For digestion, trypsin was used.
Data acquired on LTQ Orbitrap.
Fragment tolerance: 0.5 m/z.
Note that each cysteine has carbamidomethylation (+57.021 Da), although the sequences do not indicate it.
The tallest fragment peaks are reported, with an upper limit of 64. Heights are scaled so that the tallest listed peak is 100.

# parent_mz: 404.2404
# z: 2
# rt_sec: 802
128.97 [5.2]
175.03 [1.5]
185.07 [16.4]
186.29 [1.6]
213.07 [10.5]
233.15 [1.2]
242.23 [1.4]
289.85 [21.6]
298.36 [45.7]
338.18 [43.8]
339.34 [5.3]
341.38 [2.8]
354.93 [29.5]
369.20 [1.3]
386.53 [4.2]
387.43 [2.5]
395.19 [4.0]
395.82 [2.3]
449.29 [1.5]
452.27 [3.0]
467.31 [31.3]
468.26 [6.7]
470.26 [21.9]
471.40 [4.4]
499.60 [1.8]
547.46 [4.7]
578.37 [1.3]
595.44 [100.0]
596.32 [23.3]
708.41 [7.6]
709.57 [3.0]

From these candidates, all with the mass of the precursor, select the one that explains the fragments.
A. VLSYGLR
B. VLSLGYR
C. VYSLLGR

Option B: VLSLGYR.

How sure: 98%
Assigned peaks: y2 (338.18), y5 (595.44), y5++ (298.36), y6 (708.41), y6++ (354.93), b2 (213.07), b5 (470.26), b5-H2O (452.27), a2 (185.07), b5 13C (471.40), y5 13C (596.32), y6 13C (709.57)